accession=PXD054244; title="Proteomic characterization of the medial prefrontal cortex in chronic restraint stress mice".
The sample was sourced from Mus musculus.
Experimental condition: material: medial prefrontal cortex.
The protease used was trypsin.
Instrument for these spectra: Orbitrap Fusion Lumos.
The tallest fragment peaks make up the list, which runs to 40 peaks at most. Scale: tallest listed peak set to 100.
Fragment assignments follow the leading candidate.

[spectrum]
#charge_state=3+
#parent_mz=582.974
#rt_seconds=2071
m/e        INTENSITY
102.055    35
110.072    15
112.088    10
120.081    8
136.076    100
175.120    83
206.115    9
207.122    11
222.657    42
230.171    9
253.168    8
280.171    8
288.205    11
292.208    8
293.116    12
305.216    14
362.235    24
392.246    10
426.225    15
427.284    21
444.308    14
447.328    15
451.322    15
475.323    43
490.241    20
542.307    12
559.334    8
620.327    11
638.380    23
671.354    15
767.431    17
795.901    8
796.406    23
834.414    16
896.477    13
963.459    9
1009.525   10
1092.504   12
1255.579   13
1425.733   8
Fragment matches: Y immonium = 136.076; y1 = 175.120; b2 = 475.323; y3(2+) = 222.657; E immonium = 102.055; b1 = 362.235; y3-NH3 = 427.284; b4 = 767.431; y6-NH3 = 834.414; y6(2+) = 426.225; a2 = 447.328; y5-NH3 = 671.354; y3 = 444.308; intact tag = 305.216; b5 = 896.477; y8-NH3 = 1092.504; internal-YE = 293.116; y4-NH3 = 542.307; R-NH3 immonium = 112.088; y7-NH3 = 963.459; y4 = 559.334; y4(2+) = 280.171
Candidate: (+304.21)-GIYEEYEDIRR (confidence 99%)
PTMs: a TMTpro tag on the N-terminus | Formula: C71[13C]7H120N18[15N]2O25 | Matched intensity: 71% | Protein match: Tyrosine-protein phosphatase non-receptor type 9 (Ptpn9, O35239) | Protein positions: 302-312